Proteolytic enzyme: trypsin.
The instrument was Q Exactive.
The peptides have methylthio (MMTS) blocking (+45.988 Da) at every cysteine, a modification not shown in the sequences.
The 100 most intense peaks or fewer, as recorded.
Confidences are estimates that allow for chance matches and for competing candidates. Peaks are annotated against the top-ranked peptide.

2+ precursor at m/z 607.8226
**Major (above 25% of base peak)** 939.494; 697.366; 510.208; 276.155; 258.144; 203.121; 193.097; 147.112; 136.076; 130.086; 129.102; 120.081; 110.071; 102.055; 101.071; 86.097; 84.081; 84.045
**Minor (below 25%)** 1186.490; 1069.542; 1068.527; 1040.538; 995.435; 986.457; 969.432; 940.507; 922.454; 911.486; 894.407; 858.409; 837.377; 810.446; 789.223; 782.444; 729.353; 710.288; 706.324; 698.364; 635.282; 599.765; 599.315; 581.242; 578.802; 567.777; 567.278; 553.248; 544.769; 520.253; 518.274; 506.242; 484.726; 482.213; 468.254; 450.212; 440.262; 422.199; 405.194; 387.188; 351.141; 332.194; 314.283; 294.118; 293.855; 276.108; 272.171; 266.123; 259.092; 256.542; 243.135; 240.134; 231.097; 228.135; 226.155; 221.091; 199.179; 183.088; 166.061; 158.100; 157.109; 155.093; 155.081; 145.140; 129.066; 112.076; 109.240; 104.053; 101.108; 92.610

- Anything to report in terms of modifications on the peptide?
  No, none to report.

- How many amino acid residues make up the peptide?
  Length: 10 residues.

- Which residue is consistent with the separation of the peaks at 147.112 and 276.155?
  The residue mass of glutamate (E) is 129.043, which matches the gap of 129.043.

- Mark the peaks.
  84.045: imm. E-H2O, 84.081: imm. K-NH3, 86.097: imm. L/I, 101.071: imm. Q, 101.108: imm. K, 102.055: imm. E, 129.102: y1-H2O, 130.086: y1-NH3, 147.112: y1, 258.144: y2-H2O, 276.155: y2, 387.188: y3-H2O, 405.194: y3, 440.262: b4, 518.274: y4, 599.315: p-NH3++, 697.366: b6, 698.364: b6 M+1, 810.446: b7, 922.454: b8-NH3, 939.494: b8, 1040.538: y9-H2O, 1068.527: b9

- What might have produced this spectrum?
  - RPSVQELEEK | near certain